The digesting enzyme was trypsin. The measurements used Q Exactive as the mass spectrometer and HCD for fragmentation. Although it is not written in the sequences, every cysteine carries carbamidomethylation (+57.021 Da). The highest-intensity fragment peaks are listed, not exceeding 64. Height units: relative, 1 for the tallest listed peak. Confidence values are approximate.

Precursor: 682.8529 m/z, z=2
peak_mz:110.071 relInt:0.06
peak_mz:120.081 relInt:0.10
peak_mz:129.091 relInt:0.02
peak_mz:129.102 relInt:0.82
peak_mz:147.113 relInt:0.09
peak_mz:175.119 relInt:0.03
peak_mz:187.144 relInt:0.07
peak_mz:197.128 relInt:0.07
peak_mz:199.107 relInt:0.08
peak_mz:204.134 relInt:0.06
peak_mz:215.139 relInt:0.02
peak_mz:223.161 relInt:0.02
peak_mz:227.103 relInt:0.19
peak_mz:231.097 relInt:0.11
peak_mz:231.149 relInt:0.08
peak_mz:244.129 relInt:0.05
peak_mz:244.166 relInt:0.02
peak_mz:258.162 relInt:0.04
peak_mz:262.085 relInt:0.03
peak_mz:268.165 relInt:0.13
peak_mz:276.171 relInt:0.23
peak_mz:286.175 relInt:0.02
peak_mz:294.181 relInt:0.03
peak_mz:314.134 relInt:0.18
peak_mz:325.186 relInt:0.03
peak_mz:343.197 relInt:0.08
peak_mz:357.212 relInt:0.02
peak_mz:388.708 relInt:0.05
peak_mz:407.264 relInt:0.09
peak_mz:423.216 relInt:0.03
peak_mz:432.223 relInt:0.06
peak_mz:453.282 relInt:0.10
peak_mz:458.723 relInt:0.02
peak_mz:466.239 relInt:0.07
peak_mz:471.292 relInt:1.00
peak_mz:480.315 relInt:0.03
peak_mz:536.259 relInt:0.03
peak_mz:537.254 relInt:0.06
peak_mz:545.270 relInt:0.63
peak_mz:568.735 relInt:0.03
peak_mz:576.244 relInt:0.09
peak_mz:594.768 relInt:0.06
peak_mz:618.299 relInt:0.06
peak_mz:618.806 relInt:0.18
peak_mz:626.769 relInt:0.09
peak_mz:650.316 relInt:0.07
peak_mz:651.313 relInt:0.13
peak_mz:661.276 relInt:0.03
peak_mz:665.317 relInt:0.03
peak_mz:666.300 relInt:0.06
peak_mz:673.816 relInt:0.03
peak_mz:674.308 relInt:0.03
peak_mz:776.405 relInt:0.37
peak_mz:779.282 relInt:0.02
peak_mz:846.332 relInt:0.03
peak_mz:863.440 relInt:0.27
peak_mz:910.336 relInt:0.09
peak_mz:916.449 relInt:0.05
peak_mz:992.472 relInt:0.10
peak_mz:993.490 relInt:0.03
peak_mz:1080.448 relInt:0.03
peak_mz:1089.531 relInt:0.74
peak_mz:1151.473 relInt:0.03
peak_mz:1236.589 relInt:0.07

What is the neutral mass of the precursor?
1363.691 Da, the result of (m/z minus 1.00728) times 2.

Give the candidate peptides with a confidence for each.
1) KFPESPGGVAYGR (99%)

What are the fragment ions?
175.119 y1; 466.239 y4; 776.405 y8; 388.708 y8^2; 863.440 y9; 432.223 y9^2; 992.472 y10; 1089.531 y11; 545.270 y11^2; 1236.589 y12; 618.806 y12^2; 276.171 b2; 423.216 y9-H2O^2; 536.259 y11-H2O^2; 258.162 b2-H2O; 314.134 int(PES); 120.081 immonium F

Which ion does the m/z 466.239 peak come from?
The peak at m/z 466.239 belongs to y4, i.e. the last 4 residues (AYGR), charge 1+.

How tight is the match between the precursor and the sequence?
m/z (calc) = 682.8515; error = +2.0 ppm.

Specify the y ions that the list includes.
y1, y4, y8, y9, y10, y11 and y12.

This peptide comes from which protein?
NADH dehydrogenase [ubiquinone] 1 beta subcomplex subunit 9 (PSYICH_LOCUS13901, A0A9P0DBY4), residues 80 to 92.